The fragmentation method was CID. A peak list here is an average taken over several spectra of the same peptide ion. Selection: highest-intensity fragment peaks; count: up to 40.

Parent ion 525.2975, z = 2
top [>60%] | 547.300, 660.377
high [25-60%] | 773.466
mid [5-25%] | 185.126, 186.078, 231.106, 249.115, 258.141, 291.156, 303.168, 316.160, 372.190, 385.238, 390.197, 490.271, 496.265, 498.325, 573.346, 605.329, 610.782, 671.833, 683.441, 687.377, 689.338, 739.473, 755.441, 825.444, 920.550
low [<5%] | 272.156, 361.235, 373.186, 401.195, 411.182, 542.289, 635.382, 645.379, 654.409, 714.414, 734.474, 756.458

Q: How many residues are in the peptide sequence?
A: The peptide is 9 residues long.

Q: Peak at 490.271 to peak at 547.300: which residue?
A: Here the gap is 57.029, a match for glycine (G) with its residue mass of 57.021.

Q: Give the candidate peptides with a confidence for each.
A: EFILGELTK [0.99]

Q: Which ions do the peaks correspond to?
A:
249.115	a2
361.235	y3
372.190	b3-H2O
390.197	b3
401.195	int GELT
490.271	y4
542.289	b5-H2O
547.300	y5
660.377	y6
689.338	b6
755.441	y7-H2O
756.458	y7-NH3
773.466	y7
920.550	y8

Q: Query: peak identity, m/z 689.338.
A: Peak at m/z 689.338, assigned b6: the first 6 residues (EFILGE), charge 1+.

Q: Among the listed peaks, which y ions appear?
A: y3, y4, y5, y6, y7 and y8.